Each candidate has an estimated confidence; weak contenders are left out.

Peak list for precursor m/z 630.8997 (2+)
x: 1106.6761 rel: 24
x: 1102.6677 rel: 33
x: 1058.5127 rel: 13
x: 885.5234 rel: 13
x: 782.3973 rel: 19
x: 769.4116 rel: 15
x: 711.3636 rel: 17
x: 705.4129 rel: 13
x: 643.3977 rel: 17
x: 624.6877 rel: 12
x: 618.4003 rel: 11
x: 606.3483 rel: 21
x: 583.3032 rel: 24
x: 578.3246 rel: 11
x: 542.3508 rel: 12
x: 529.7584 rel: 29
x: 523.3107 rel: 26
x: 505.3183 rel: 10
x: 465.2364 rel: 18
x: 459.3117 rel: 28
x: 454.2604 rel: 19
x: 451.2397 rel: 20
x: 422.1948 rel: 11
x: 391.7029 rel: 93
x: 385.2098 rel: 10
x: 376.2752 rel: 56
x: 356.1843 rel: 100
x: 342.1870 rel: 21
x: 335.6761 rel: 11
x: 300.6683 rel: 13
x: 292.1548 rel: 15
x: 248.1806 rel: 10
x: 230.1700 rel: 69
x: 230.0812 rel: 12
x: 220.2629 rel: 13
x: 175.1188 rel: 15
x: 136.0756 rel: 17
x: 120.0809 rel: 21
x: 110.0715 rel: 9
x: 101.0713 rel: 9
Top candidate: K[TMT6plex]GVEIEK[TMT6plex]
Estimated confidence: 30%
Also possible: [TMT6plex]-KGVEIEK[TMT6plex] 20%; anything else 50%
These differ only in where the modification sits.
Neutral mass: 1259.785 Da
Marked peaks, assuming the first:
230.1700 whole tag
376.2752 y1
505.3183 y2
618.4003 y3
643.3977 b4
885.5234 b6

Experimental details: The sample was prepared from Oceanidesulfovibrio marinus. Sample details: run type: fraction series; strain: CS1; material: cells. Digested with trypsin. MS instrument: Q Exactive Plus | fragmentation: HCD.